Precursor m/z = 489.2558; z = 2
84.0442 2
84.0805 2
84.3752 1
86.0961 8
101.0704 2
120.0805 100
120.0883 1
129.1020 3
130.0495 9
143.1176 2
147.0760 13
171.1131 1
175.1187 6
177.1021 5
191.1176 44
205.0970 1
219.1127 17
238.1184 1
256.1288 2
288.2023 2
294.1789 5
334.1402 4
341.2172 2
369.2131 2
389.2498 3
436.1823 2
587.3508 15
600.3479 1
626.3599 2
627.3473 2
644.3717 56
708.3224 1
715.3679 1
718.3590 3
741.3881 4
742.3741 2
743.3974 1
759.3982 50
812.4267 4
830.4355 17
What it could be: {"FADGPTTIR": "99%"}
Modified residues: none; Formula: C43H68N12O14; Bonds covered: 7 of 8; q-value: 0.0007; Termini: one end was not made by the enzyme
Peak identities:
  120.0805 Imm-F
  644.3717 y6
  759.3982 y7
  191.1176 a2
  830.4355 y8
  219.1127 b2
  587.3508 y5
  86.0961 Imm-L/I
  175.1187 y1
  294.1789 y5^2
  812.4267 y8-H2O
  741.3881 y7-H2O
  334.1402 b3
  389.2498 y3
  627.3473 y6-NH3
  256.1288 int(GPT)
  742.3741 y7-NH3
  288.2023 y2
  626.3599 y6-H2O
  238.1184 int(GPT-H2O)

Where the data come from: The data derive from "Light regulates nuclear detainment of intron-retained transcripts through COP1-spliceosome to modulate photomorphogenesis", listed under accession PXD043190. Taxonomy: Arabidopsis thaliana. Experimental condition: genotype: DCS2 overexpression (YFP tag); treatment: immunoprecipitation bait DCS2 (YFP tag). Digest: trypsin. Data were collected with HCD fragmentation on Orbitrap Fusion.